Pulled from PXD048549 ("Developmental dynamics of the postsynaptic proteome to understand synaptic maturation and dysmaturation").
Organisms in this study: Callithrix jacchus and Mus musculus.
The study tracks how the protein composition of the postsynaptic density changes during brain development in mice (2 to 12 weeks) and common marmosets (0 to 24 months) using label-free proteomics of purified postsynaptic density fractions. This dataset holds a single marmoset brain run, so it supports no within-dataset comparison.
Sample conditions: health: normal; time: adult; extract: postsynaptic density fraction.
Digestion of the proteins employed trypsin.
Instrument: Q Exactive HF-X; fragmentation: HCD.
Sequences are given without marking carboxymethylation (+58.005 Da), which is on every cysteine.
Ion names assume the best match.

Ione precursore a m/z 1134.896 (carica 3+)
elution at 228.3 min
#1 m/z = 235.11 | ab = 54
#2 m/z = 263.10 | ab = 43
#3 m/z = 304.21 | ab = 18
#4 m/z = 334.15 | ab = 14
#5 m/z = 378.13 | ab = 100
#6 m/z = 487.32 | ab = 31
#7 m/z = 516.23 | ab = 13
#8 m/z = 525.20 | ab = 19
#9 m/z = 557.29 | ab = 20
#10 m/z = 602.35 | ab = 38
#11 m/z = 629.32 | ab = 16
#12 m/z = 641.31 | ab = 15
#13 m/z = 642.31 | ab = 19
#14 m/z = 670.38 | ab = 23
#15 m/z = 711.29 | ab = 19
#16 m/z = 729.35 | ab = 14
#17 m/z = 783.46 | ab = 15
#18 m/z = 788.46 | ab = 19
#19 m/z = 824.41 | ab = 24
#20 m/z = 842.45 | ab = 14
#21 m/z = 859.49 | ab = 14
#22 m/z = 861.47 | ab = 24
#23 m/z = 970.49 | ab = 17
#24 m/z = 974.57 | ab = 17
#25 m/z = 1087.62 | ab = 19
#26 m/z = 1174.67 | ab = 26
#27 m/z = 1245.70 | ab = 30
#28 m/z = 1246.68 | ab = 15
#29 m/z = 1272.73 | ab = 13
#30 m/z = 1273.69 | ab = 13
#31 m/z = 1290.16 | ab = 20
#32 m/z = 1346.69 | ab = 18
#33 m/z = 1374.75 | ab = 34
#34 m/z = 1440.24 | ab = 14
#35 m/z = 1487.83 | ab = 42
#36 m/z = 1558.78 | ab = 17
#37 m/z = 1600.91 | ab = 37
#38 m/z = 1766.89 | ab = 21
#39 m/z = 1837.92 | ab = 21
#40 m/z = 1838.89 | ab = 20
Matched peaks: {"a2": 235.11, "b2": 263.10, "int(FW)": 334.15, "b3": 378.13, "y4": 487.32, "b4": 525.20, "y5": 602.35, "b5": 711.29, "y7": 788.46, "y8-NH3": 842.45, "y8": 859.49, "y10": 1087.62, "y12": 1272.73, "y24^2": 1290.16, "y25^2": 1346.69, "y16": 1766.89, "y17": 1837.92}
Interpretation: DFDFWLSEVEALLASEDYGKDLASVN(+0.98)NLLK
Assignment confidence: 0.85
Next best: none
Intensity explained: 50%
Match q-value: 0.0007
Residues the ladder does not order: D1-F2, S7-L13, S15-Y18, G19-K20, D21-L22, S24-V25, N27-K30